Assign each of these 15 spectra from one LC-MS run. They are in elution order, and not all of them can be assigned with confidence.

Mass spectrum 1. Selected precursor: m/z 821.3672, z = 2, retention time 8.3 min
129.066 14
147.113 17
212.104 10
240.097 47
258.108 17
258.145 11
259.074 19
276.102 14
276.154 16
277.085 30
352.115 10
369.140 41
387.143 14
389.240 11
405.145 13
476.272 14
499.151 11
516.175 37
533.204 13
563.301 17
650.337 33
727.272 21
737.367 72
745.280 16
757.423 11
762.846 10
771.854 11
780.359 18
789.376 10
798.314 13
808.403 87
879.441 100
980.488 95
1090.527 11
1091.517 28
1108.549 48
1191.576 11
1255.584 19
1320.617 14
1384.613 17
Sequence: EQEM(+15.99)QTAASSSSLEK (0.99)
Calculated monoisotopic mass: 1640.7199 Da
Explained intensity: 84%
Bond coverage: 13 of 14
Order taken from the database: E1-Q2
Ions assigned:
129.066 14 ?
147.113 17 y1
212.104 10 ?
240.097 47 b2-18
258.108 17 b2
258.145 11 y2-18
259.074 19 int(EM(+15.99)-18)
276.102 14 int(M(+15.99)Q)
276.154 16 y2
277.085 30 int(EM(+15.99))
352.115 10 ?
369.140 41 b3-18
387.143 14 ?
389.240 11 y3
405.145 13 int(QEM(+15.99))
476.272 14 y4
499.151 11 ?
516.175 37 b4-18
533.204 13 int(QEM(+15.99)Q)
563.301 17 y5
650.337 33 y6
727.272 21 ?
737.367 72 y7
745.280 16 b6-18
757.423 11 ?
762.846 10 ?
771.854 11 ?
780.359 18 ?
789.376 10 ?
798.314 13 ?
808.403 87 y8
879.441 100 y9
980.488 95 y10
1090.527 11 y11-18
1091.517 28 y11-17
1108.549 48 y11
1191.576 11 y12-64
1255.584 19 y12
1320.617 14 ?
1384.613 17 y13

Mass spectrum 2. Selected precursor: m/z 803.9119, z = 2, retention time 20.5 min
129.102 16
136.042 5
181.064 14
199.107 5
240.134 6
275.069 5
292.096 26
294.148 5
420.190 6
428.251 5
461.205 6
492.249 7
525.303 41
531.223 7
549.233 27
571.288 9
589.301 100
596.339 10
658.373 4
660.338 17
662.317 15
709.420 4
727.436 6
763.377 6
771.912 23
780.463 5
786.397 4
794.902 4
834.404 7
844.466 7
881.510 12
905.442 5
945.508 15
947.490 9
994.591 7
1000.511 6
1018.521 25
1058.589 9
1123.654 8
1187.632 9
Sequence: M(+31.99)QKEITALAPPTM(+15.99)K (0.85)
Calculated monoisotopic mass: 1605.8106 Da
Explained intensity: 89%
Bond coverage: 10 of 13
Order taken from the database: M1-Q2, P11-T12, M13-K14
Ions assigned:
129.102 16 y1-18
136.042 5 a1
181.064 14 ?
199.107 5 int(PT)
240.134 6 ?
275.069 5 b2-17
292.096 26 b2
294.148 5 y2
420.190 6 b3
428.251 5 y4-64
461.205 6 ?
492.249 7 y4
525.303 41 y5-64
531.223 7 b4-18
549.233 27 b4
571.288 9 y5-18
589.301 100 y5
596.339 10 y6-64
658.373 4 y12^2
660.338 17 y6
662.317 15 b5
709.420 4 y7-64
727.436 6 ?
763.377 6 ?
771.912 23 precursor-64^2
780.463 5 y8-64
786.397 4 ?
794.902 4 precursor-18^2
834.404 7 b7
844.466 7 y8
881.510 12 y9-64
905.442 5 ?
945.508 15 y9
947.490 9 b8
994.591 7 y10-64
1000.511 6 b9-18
1018.521 25 b9
1058.589 9 y10
1123.654 8 ?
1187.632 9 y11

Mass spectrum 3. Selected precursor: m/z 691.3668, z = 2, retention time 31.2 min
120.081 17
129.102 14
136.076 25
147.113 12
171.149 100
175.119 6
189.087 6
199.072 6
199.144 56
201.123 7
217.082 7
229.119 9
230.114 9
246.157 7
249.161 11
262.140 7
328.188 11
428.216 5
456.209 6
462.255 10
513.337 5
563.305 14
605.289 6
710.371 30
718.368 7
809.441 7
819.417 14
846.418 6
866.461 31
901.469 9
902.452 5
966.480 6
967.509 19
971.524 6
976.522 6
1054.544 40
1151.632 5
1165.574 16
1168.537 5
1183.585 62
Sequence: VVESTGVFTTVDK (0.99)
Calculated monoisotopic mass: 1380.7137 Da
Explained intensity: 79%
Bond coverage: 10 of 12
Order taken from the database: T10-V11
Ions assigned:
120.081 17 immonium F
129.102 14 y1-18
136.076 25 ?
147.113 12 y1
171.149 100 a2
175.119 6 ?
189.087 6 int(ST)
199.072 6 int(ES-18)
199.144 56 b2
201.123 7 int(TV)
217.082 7 int(ES)
229.119 9 int(VE)
230.114 9 ?
246.157 7 ?
249.161 11 ?
262.140 7 y2
328.188 11 b3
428.216 5 ?
456.209 6 ?
462.255 10 y4
513.337 5 ?
563.305 14 y5
605.289 6 ?
710.371 30 y6
718.368 7 ?
809.441 7 y7
819.417 14 b8
846.418 6 ?
866.461 31 y8
901.469 9 ?
902.452 5 ?
966.480 6 ?
967.509 19 y9
971.524 6 ?
976.522 6 ?
1054.544 40 y10
1151.632 5 ?
1165.574 16 y11-18
1168.537 5 ?
1183.585 62 y11

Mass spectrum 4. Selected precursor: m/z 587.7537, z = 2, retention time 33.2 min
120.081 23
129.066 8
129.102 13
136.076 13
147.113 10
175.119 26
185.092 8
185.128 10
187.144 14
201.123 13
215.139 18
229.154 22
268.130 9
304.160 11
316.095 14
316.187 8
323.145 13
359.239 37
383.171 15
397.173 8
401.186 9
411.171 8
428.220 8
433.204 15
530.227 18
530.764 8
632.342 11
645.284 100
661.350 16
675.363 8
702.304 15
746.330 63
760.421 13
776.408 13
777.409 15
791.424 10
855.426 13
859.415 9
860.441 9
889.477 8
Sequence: C(+39.99)ATITPDEER (0.70)
Ions assigned:
120.081 23 ?
129.066 8 ?
129.102 13 ?
136.076 13 ?
147.113 10 ?
175.119 26 y1
185.092 8 ?
185.128 10 ?
187.144 14 int(TI-28)
201.123 13 ?
215.139 18 int(TI)
229.154 22 ?
268.130 9 ?
304.160 11 y2
316.095 14 b3
316.187 8 int(TIT)
323.145 13 y5^2
359.239 37 ?
383.171 15 ?
397.173 8 ?
401.186 9 ?
411.171 8 b4-18
428.220 8 ?
433.204 15 y3
530.227 18 b5
530.764 8 ?
632.342 11 ?
645.284 100 y5
661.350 16 ?
675.363 8 ?
702.304 15 ?
746.330 63 y6
760.421 13 ?
776.408 13 ?
777.409 15 ?
791.424 10 ?
855.426 13 ?
859.415 9 y7
860.441 9 ?
889.477 8 ?

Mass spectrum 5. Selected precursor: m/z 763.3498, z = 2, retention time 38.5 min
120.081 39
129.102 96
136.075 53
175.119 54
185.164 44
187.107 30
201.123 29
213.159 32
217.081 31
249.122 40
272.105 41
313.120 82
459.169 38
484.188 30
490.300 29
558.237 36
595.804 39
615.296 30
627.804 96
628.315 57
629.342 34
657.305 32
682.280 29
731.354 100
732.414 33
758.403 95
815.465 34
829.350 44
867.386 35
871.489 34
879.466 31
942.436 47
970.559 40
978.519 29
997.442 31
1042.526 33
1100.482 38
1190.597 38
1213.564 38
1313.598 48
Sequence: KEEDIGAGDQGLM(+15.99)F (0.60)
Ions assigned:
120.081 39 immonium F
129.102 96 ?
136.075 53 ?
175.119 54 ?
185.164 44 ?
187.107 30 ?
201.123 29 ?
213.159 32 ?
217.081 31 ?
249.122 40 y2-64
272.105 41 ?
313.120 82 y2
459.169 38 ?
484.188 30 ?
490.300 29 ?
558.237 36 ?
595.804 39 ?
615.296 30 b5
627.804 96 ?
628.315 57 ?
629.342 34 ?
657.305 32 ?
682.280 29 ?
731.354 100 ?
732.414 33 ?
758.403 95 ?
815.465 34 ?
829.350 44 ?
867.386 35 ?
871.489 34 ?
879.466 31 ?
942.436 47 ?
970.559 40 ?
978.519 29 ?
997.442 31 ?
1042.526 33 ?
1100.482 38 b11
1190.597 38 ?
1213.564 38 b12
1313.598 48 ?

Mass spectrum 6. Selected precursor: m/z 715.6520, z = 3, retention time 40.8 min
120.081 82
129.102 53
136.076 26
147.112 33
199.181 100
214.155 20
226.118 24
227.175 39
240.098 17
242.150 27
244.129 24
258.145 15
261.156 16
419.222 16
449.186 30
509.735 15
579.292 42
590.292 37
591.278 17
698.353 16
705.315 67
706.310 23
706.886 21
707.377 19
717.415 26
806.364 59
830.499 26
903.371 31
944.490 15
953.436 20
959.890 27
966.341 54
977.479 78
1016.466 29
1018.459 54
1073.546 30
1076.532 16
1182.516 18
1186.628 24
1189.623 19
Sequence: IIPGFM(+15.99)C(+57.02)QGGDFTN(+0.98)GNGTGGK (0.55); IIP(+15.99)GFMC(+57.02)QGGDFTN(+0.98)GNGTGGK (0.25); IIPGFM(+15.99)C(+57.02)QGGDFTNGN(+0.98)GTGGK (0.10)
The site of the modification is ambiguous.
Ions assigned (best match):
120.081 82 immonium F
129.102 53 y1-18
136.076 26 ?
147.112 33 y1
199.181 100 a2
214.155 20 ?
226.118 24 ?
227.175 39 b2
240.098 17 ?
242.150 27 ?
244.129 24 y3-17
258.145 15 ?
261.156 16 y3
419.222 16 y5
449.186 30 int(PGFM(+15.99))
509.735 15 ?
579.292 42 ?
590.292 37 y7
591.278 17 ?
698.353 16 ?
705.315 67 y8
706.310 23 ?
706.886 21 ?
707.377 19 ?
717.415 26 ?
806.364 59 y9
830.499 26 ?
903.371 31 ?
944.490 15 ?
953.436 20 y10
959.890 27 y19^2
966.341 54 ?
977.479 78 ?
1016.466 29 ?
1018.459 54 ?
1073.546 30 ?
1076.532 16 ?
1182.516 18 y13
1186.628 24 ?
1189.623 19 ?

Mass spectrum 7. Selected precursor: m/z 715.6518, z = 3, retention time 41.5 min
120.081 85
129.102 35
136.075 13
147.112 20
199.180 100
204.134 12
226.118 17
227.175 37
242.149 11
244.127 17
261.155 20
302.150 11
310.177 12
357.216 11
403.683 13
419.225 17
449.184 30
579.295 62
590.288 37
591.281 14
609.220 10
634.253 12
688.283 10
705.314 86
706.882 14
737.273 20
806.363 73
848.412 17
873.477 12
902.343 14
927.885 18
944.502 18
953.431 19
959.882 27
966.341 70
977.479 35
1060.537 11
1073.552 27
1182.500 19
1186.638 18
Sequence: IIPGFM(+15.99)C(+57.02)QGGDFTN(+0.98)GNGTGGK (0.70); IIPGFM(+15.99)C(+57.02)QGGDFTNGN(+0.98)GTGGK (0.20); IIP(+15.99)GFMC(+57.02)QGGDFTNGN(+0.98)GTGGK (0.05)
The site of the modification is ambiguous.
Ions assigned (best match):
120.081 85 immonium F
129.102 35 y1-18
136.075 13 ?
147.112 20 y1
199.180 100 a2
204.134 12 y2
226.118 17 ?
227.175 37 b2
242.149 11 ?
244.127 17 y3-17
261.155 20 y3
302.150 11 int(PGF)
310.177 12 ?
357.216 11 ?
403.683 13 y9^2
419.225 17 y5
449.184 30 int(PGFM(+15.99))
579.295 62 ?
590.288 37 y7
591.281 14 ?
609.220 10 ?
634.253 12 ?
688.283 10 y8-17
705.314 86 y8
706.882 14 ?
737.273 20 int(PGFM(+15.99)C(+57.02)Q)
806.363 73 y9
848.412 17 ?
873.477 12 ?
902.343 14 ?
927.885 18 y19-64^2
944.502 18 ?
953.431 19 y10
959.882 27 y19^2
966.341 70 ?
977.479 35 ?
1060.537 11 ?
1073.552 27 ?
1182.500 19 y13
1186.638 18 ?

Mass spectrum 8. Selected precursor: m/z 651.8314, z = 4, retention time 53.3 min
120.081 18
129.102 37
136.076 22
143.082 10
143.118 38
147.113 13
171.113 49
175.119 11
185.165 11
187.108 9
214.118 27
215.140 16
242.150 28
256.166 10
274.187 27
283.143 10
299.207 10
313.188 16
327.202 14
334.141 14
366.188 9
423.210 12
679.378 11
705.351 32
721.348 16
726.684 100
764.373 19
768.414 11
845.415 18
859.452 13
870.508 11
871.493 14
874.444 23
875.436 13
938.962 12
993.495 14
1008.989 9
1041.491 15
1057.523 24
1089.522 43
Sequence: VAAALPGM(+15.99)ESTSDKQNKDDLIEVR with an M+1 precursor (0.60); VAAALP(+15.99)GMESTSDKQNKDDLIEVR with an M+1 precursor (0.30)
The site of the modification is ambiguous.
Ions assigned (best match):
120.081 18 ?
129.102 37 ?
136.076 22 ?
143.082 10 int(AA)
143.118 38 a2
147.113 13 ?
171.113 49 b2
175.119 11 y1
185.165 11 ?
187.108 9 ?
214.118 27 int(AAA)
215.140 16 ?
242.150 28 b3
256.166 10 int(AAL)
274.187 27 y2
283.143 10 ?
299.207 10 ?
313.188 16 b4
327.202 14 int(AAAL)
334.141 14 ?
366.188 9 ?
423.210 12 ?
679.378 11 y11^2
705.351 32 ?
721.348 16 ?
726.684 100 y19^3
764.373 19 y20^3
768.414 11 ?
845.415 18 ?
859.452 13 y7
870.508 11 ?
871.493 14 ?
874.444 23 y15^2
875.436 13 ?
938.962 12 y16^2
993.495 14 ?
1008.989 9 ?
1041.491 15 ?
1057.523 24 y19-64^2
1089.522 43 y19^2

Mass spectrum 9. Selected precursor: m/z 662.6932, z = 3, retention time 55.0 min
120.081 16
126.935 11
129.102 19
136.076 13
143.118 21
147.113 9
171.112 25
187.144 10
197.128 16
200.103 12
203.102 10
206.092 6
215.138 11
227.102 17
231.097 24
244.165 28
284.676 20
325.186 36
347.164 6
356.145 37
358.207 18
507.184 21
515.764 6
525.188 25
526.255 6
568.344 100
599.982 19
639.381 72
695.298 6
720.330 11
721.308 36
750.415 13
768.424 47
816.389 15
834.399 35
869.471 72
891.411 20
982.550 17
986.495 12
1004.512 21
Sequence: VSPEEH(+15.99)PVLLTEAPLNPK (0.50); VSP(+15.99)EEHPVLLTEAPLNPK (0.15)
The site of the modification is ambiguous.
Ions assigned (best match):
120.081 16 ?
126.935 11 ?
129.102 19 y1-18
136.076 13 ?
143.118 21 ?
147.113 9 y1
171.112 25 ?
187.144 10 int(LT-28)
197.128 16 int(PV)
200.103 12 ?
203.102 10 int(TE-28)
206.092 6 ?
215.138 11 int(LT)
227.102 17 int(PE)
231.097 24 int(TE)
244.165 28 y2
284.676 20 y5^2
325.186 36 int(PLN)
347.164 6 ?
356.145 37 int(PEE)
358.207 18 y3
507.184 21 ?
515.764 6 ?
525.188 25 ?
526.255 6 ?
568.344 100 y5
599.982 19 ?
639.381 72 y6
695.298 6 b6
720.330 11 ?
721.308 36 ?
750.415 13 y7-18
768.424 47 y7
816.389 15 ?
834.399 35 ?
869.471 72 y8
891.411 20 b8
982.550 17 y9
986.495 12 b9-18
1004.512 21 b9

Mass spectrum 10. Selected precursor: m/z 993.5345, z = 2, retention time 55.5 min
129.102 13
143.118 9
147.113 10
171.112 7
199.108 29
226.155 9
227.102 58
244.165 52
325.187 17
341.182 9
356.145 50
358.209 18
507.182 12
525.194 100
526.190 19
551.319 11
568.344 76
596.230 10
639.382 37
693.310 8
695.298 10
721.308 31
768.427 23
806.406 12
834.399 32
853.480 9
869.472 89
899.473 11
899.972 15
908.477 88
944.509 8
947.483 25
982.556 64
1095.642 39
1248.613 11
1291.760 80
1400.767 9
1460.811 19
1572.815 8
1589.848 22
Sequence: VSPEEH(+15.99)PVLLTEAPLNPK (0.55); VSP(+15.99)EEHPVLLTEAPLNPK (0.20)
The site of the modification is ambiguous.
Ions assigned (best match):
129.102 13 y1-18
143.118 9 ?
147.113 10 y1
171.112 7 ?
199.108 29 int(PE-28)
226.155 9 y2-18
227.102 58 int(PE)
244.165 52 y2
325.187 17 int(PLN)
341.182 9 y3-17
356.145 50 int(PEE)
358.209 18 y3
507.182 12 ?
525.194 100 ?
526.190 19 ?
551.319 11 y5-17
568.344 76 y5
596.230 10 ?
639.382 37 y6
693.310 8 ?
695.298 10 b6
721.308 31 ?
768.427 23 y7
806.406 12 ?
834.399 32 ?
853.480 9 ?
869.472 89 y8
899.473 11 ?
899.972 15 ?
908.477 88 ?
944.509 8 ?
947.483 25 ?
982.556 64 y9
1095.642 39 y10
1248.613 11 ?
1291.760 80 y12
1400.767 9 ?
1460.811 19 ?
1572.815 8 ?
1589.848 22 ?

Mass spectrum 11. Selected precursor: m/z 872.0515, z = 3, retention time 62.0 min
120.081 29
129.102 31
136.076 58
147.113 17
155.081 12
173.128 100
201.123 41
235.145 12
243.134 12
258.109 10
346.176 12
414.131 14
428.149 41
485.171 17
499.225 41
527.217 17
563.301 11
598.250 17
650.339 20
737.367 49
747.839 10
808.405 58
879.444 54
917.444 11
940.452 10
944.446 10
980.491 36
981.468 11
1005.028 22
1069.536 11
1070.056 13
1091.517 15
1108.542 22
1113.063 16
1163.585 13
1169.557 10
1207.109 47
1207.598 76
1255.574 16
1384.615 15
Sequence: LC(+47.98)YVALDFEQEM(+15.99)QTAASSSSLEK (0.85)
Calculated monoisotopic mass: 2613.1462 Da
Explained intensity: 72%
Bond coverage: 13 of 22
Order taken from the database: L1-Y3, L6-Q10, S19-E22
Ions assigned:
120.081 29 immonium F
129.102 31 y1-18
136.076 58 immonium Y
147.113 17 y1
155.081 12 ?
173.128 100 int(SL-28)
201.123 41 int(SL)
235.145 12 ?
243.134 12 int(LE)
258.109 10 int(EQ)
346.176 12 ?
414.131 14 int(C(+47.98)YV)
428.149 41 b3
485.171 17 int(C(+47.98)YVA)
499.225 41 a4
527.217 17 b4
563.301 11 y5
598.250 17 b5
650.339 20 y6
737.367 49 y7
747.839 10 y14-18^2
808.405 58 y8
879.444 54 y9
917.444 11 ?
940.452 10 ?
944.446 10 ?
980.491 36 y10
981.468 11 ?
1005.028 22 ?
1069.536 11 ?
1070.056 13 ?
1091.517 15 y11-17
1108.542 22 y11
1113.063 16 ?
1163.585 13 ?
1169.557 10 ?
1207.109 47 ?
1207.598 76 ?
1255.574 16 y12
1384.615 15 y13

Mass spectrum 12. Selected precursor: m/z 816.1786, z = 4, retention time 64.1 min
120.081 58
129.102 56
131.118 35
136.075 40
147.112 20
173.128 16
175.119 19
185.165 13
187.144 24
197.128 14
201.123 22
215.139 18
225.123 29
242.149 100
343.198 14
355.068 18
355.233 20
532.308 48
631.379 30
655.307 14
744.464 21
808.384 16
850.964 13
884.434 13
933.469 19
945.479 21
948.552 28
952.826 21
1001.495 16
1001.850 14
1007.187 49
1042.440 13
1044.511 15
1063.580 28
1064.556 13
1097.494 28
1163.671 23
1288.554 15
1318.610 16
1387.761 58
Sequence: IQYGGSVNDKNAAELGKQPNIDGFLVGGASLK with an M+1 precursor (0.80); IQYGGSVNDKN(+0.98)AAELGKQPNIDGFLVGGASLK (0.05)
Ions assigned (best match):
120.081 58 immonium F
129.102 56 y1-18
131.118 35 ?
136.075 40 immonium Y
147.112 20 y1
173.128 16 ?
175.119 19 ?
185.165 13 ?
187.144 24 ?
197.128 14 ?
201.123 22 y4-17^2
215.139 18 ?
225.123 29 b2-17
242.149 100 b2
343.198 14 ?
355.068 18 ?
355.233 20 ?
532.308 48 y6
631.379 30 y7
655.307 14 ?
744.464 21 y8
808.384 16 ?
850.964 13 y17^2
884.434 13 ?
933.469 19 ?
945.479 21 ?
948.552 28 y10
952.826 21 y29^3
1001.495 16 ?
1001.850 14 ?
1007.187 49 y30^3
1042.440 13 ?
1044.511 15 b10-18
1063.580 28 y11
1064.556 13 ?
1097.494 28 ?
1163.671 23 ?
1288.554 15 ?
1318.610 16 ?
1387.761 58 y14

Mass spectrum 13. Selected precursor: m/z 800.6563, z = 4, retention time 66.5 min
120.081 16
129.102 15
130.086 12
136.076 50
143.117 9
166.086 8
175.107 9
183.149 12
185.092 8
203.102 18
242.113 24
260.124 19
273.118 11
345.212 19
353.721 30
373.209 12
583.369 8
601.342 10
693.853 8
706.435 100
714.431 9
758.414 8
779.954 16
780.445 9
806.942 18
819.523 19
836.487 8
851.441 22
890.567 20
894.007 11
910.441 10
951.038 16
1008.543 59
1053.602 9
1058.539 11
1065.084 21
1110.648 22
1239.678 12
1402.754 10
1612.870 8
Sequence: no reliable match

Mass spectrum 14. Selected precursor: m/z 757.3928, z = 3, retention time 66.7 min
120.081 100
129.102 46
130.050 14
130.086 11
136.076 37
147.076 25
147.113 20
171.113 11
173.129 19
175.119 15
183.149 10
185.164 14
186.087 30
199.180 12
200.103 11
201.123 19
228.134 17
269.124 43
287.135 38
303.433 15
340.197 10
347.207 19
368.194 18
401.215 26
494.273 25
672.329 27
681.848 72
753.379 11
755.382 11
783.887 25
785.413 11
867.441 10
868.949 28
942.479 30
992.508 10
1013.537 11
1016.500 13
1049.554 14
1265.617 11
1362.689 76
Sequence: ANTVFGLGFPSEAELNKFAEK with an M+1 precursor (0.99)
Calculated monoisotopic mass: 2268.1426 Da
Explained intensity: 67%
Bond coverage: 9 of 20
Taxon: Stylophora pistillata
Order taken from the database: A1-N2, G6-L7, P10-E12, A13-E20
Ions assigned:
120.081 100 immonium F
129.102 46 y1-18
130.050 14 ?
130.086 11 y1-17
136.076 37 ?
147.076 25 ?
147.113 20 y1
171.113 11 int(GL)
173.129 19 int(TV-28)
175.119 15 ?
183.149 10 ?
185.164 14 ?
186.087 30 b2
199.180 12 ?
200.103 11 ?
201.123 19 int(TV)
228.134 17 int(LN)
269.124 43 b3-18
287.135 38 b3
303.433 15 ?
340.197 10 ?
347.207 19 int(KFA)
368.194 18 b4-18
401.215 26 ?
494.273 25 ?
672.329 27 ?
681.848 72 y12^2
753.379 11 ?
755.382 11 y13^2
783.887 25 y14^2
785.413 11 ?
867.441 10 ?
868.949 28 y16^2
942.479 30 y17^2
992.508 10 ?
1013.537 11 ?
1016.500 13 ?
1049.554 14 y9
1265.617 11 ?
1362.689 76 y12

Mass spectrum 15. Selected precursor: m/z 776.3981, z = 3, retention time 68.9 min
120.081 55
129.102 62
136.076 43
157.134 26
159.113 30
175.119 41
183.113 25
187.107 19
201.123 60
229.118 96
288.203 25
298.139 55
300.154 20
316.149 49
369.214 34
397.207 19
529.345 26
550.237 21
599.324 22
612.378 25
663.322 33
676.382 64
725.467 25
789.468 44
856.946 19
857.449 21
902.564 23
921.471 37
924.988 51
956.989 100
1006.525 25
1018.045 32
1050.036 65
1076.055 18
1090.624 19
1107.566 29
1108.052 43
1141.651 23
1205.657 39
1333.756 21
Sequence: LDSVAEDTYKDSTLIM(+15.99)QLLR (0.99)
Calculated monoisotopic mass: 2326.1726 Da
Explained intensity: 75%
Bond coverage: 15 of 19
Order taken from the database: D7-Y9, S12-T13, Q17-L18
Ions assigned:
120.081 55 ?
129.102 62 ?
136.076 43 immonium Y
157.134 26 ?
159.113 30 int(SV-28)
175.119 41 y1
183.113 25 ?
187.107 19 int(SV)
201.123 60 a2
229.118 96 b2
288.203 25 y2
298.139 55 b3-18
300.154 20 int(VAE)
316.149 49 b3
369.214 34 ?
397.207 19 b4-18
529.345 26 y4
550.237 21 ?
599.324 22 ?
612.378 25 ?
663.322 33 ?
676.382 64 y5
725.467 25 y6-64
789.468 44 y6
856.946 19 y14^2
857.449 21 y14^2+i
902.564 23 y7
921.471 37 y15^2
924.988 51 y16-64^2
956.989 100 y16^2
1006.525 25 y17^2
1018.045 32 y18-64^2
1050.036 65 y18^2
1076.055 18 ?
1090.624 19 y9
1107.566 29 y19^2
1108.052 43 ?
1141.651 23 y10-64
1205.657 39 y10
1333.756 21 y11

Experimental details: Protease: trypsin. Note that fragmentation was by HCD.